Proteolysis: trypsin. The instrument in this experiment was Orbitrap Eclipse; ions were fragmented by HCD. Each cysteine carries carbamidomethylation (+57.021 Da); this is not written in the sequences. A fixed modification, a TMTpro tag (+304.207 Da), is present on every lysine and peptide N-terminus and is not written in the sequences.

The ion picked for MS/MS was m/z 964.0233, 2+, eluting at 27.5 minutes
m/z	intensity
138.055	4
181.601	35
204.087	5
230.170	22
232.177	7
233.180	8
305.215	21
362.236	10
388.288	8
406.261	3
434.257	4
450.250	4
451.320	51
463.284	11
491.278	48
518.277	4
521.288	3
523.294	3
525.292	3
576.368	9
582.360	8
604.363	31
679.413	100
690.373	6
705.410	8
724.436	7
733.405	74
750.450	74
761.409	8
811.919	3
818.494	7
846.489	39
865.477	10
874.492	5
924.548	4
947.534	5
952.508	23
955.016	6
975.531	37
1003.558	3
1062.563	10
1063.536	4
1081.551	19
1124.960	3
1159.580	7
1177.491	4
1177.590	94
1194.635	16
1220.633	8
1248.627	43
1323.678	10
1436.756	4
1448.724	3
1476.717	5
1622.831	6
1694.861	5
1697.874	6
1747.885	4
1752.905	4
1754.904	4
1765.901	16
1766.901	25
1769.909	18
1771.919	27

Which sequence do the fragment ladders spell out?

The precursor at m/z 964.0233 with charge 2+ has a neutral mass of 1926.032 Da.

In the y series, reading runs from the C-terminus and begins at water plus a proton (19.018):
y1 451.320: +432.302 = K(+304.21)
y2 582.360: +131.040 = M
y3 679.413: +97.053 = P
y4 750.450: +71.037 = A
y5 865.477: +115.027 = D
y6 952.508: +87.031 = S
y7 1081.551: +129.043 = E
y8 1194.635: +113.084 = L/I
y9 1323.678: +129.043 = E
y10 1436.756: +113.078 = L/I
Between the last y ion and the whole peptide (MH+): 490.28 = maybe W, or A + D, or E + G, after taking off the terminal +304.21; order not shown

b series, N-terminal residue first, counted from a proton (1.007):
b1 362.236: +361.229 = G with the terminal +304.21
b2 491.278: +129.042 = E
b3 604.363: +113.085 = L/I
b4 733.405: +129.042 = E
b5 846.489: +113.084 = L/I
b6 975.531: +129.042 = E
b7 1062.563: +87.032 = S
b8 1177.590: +115.027 = D
b9 1248.627: +71.037 = A
b11 1476.717: +228.090 = maybe M + P, or N + N; order not shown
Difference between MH+ less water and the last b ion: 432.31 = K(+304.21)

So the match is GEIEIESDAPMK, and its mass works out to 1926.027 Da. Telling L from I takes more than these masses.

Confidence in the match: 99%
Explained peaks:
305.215 cleaved tag
362.236 b1
451.320 y1
463.284 a2
491.278 b2
576.368 a3
582.360 y2
604.363 b3
679.413 y3
705.410 a4
733.405 b4
750.450 y4
818.494 a5
846.489 b5
865.477 y5
947.534 a6
952.508 y6
955.016 precursor-18^2
975.531 b6
1062.563 b7
1063.536 y7-18
1081.551 y7
1159.580 b8-18
1177.590 b8
1194.635 y8
1220.633 a9
1248.627 b9
1323.678 y9
1436.756 y10
1448.724 a11
1476.717 b11